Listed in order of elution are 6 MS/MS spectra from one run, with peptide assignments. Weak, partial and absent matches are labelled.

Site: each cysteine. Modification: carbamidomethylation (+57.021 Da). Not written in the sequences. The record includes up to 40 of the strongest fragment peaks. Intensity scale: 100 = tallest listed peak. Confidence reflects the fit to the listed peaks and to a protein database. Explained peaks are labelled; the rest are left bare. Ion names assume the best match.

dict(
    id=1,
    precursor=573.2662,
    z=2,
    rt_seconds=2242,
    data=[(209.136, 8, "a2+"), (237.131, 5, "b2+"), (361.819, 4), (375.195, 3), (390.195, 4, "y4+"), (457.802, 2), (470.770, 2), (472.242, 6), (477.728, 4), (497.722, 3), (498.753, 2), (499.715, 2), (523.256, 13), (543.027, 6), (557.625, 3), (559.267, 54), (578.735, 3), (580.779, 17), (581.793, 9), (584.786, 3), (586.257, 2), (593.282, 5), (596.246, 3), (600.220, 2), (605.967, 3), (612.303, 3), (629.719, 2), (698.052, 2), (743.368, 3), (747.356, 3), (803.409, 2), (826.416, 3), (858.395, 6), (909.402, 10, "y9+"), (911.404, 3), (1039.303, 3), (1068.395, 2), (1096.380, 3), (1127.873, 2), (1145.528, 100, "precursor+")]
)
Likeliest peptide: HVFDGAEAGDK [0.60]; else other [0.40]
Precursor neutral mass: 1144.518 Da

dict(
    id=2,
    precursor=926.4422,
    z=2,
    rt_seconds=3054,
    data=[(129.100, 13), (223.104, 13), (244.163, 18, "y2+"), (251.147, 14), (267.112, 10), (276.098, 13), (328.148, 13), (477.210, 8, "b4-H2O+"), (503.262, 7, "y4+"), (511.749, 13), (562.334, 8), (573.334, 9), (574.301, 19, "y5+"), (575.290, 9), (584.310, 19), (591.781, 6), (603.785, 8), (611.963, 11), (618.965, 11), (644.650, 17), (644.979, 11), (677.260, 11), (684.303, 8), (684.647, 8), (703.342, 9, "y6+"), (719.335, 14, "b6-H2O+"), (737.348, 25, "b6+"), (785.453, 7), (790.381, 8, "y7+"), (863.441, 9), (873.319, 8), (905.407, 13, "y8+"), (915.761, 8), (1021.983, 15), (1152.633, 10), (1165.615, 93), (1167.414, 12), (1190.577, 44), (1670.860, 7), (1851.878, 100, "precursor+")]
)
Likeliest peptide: EEVHIEPLDSEAVCPK [0.90]
PTMs: only the fixed ones; Precursor error: -1.2 ppm; Cleavages seen: 7 of 15; Taxon: Cuniculiplasma divulgatum; Precursor neutral mass: 1850.870 Da; Stretches of unproven order: E1-E6, P7-L8, V13-C14, P15-K16

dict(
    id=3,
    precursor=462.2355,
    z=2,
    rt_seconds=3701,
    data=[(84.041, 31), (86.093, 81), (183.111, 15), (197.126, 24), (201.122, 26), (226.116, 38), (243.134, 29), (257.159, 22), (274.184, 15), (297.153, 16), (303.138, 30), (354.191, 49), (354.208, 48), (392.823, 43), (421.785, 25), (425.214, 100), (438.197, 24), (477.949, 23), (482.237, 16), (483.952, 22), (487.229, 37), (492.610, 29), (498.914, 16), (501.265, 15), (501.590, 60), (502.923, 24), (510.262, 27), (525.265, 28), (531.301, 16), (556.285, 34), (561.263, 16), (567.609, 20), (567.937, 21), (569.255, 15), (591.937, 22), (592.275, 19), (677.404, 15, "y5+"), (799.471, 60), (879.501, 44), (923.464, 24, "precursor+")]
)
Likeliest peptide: MDLFEIR [0.60]; else other [0.40]
Precursor neutral mass: 922.456 Da

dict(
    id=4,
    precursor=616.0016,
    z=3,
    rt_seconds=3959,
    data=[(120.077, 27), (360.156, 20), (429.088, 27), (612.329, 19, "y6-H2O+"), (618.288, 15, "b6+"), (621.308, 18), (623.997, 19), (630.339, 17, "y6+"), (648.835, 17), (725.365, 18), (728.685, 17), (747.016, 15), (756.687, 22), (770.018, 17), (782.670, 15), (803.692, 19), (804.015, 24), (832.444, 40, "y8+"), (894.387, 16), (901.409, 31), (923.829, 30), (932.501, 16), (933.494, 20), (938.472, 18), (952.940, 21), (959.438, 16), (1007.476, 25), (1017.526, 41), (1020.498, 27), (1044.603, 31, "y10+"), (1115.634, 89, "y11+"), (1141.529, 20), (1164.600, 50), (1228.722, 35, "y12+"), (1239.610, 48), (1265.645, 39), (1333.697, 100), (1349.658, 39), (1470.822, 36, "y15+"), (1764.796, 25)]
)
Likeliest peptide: EFVGGQIALVTTLDSPAK [0.90]
PTMs: none; Precursor error: -2.9 ppm; Cleavages seen: 6 of 17; Taxon: Cuniculiplasma divulgatum; Precursor neutral mass: 1844.983 Da; Stretches of unproven order: E1-V3, G4-Q6, L9-V10, L13-K18

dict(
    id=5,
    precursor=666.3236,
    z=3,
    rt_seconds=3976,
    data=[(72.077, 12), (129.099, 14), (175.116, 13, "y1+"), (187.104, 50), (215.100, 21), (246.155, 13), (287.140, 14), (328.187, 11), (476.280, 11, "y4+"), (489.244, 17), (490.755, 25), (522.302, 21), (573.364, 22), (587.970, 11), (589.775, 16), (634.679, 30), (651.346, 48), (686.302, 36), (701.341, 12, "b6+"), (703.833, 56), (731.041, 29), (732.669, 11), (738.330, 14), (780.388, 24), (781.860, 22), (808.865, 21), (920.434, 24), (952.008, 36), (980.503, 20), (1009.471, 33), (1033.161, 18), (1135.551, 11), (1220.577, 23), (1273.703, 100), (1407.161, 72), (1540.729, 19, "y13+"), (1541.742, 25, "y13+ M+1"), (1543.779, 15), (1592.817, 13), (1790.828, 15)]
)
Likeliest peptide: VEDLPFNESEFDVVTTR [0.90]
PTMs: none; Precursor error: +3.2 ppm; Cleavages seen: 4 of 16; Taxon: Cuniculiplasma divulgatum; Precursor neutral mass: 1995.949 Da; Stretches of unproven order: V1-L4, P5-F6, N7-V13, V14-T16

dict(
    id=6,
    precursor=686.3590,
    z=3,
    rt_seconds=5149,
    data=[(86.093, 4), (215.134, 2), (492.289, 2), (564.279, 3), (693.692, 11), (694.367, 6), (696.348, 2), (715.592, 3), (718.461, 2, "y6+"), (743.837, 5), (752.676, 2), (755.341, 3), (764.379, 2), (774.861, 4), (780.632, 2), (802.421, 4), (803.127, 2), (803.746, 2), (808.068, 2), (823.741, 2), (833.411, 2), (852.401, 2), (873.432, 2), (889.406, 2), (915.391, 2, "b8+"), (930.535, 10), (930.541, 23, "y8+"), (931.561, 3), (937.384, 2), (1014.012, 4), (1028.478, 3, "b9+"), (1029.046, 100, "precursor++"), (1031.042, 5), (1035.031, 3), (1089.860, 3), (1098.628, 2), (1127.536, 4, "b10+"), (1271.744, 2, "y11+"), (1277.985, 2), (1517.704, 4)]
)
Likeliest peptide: EADIDELEIVPDFAVLIR [0.90]
PTMs: none; Precursor error: -8.6 ppm; Cleavages seen: 5 of 17; Taxon: Cuniculiplasma divulgatum; Precursor neutral mass: 2056.055 Da; Stretches of unproven order: E1-L7, P11-D12, F13-R18

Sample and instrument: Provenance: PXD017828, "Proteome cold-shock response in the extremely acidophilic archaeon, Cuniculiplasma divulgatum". The sample comes from Cuniculiplasma divulgatum. Sample details: strain: S5 (JCM 30642T); material: cells; medium: modified DSMZ medium 88. The digesting enzyme was trypsin.